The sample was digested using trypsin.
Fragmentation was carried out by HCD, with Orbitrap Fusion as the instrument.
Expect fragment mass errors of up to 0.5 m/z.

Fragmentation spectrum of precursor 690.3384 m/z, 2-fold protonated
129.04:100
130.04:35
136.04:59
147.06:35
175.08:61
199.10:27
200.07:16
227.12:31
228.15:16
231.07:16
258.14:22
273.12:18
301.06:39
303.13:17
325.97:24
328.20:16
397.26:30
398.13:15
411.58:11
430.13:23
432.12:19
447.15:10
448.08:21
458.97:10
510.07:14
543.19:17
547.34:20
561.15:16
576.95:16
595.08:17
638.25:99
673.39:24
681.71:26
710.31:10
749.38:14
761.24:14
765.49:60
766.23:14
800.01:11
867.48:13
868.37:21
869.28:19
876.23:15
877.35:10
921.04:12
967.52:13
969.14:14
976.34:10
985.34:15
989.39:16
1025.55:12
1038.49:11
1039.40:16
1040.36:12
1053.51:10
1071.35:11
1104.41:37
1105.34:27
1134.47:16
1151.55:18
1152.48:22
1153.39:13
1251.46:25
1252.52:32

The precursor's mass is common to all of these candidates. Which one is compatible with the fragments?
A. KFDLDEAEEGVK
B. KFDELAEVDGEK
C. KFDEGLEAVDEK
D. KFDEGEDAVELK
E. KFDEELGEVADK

A. b and y ions matched in the spectrum: 10 for A, 6 for B, 6 for C, 8 for D and 6 for E.

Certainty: 99%
Matched peaks: 129.04 (y1-18), 147.06 (y1), 258.14 (b2-18), 303.13 (y3), 432.12 (y4), 543.19 (y5-18), 561.15 (y5), 761.24 (y7), 876.23 (y8), 877.35 (y8 iso1), 989.39 (y9), 1104.41 (y10), 1105.34 (y10 iso1), 1134.47 (b10), 1251.46 (y11)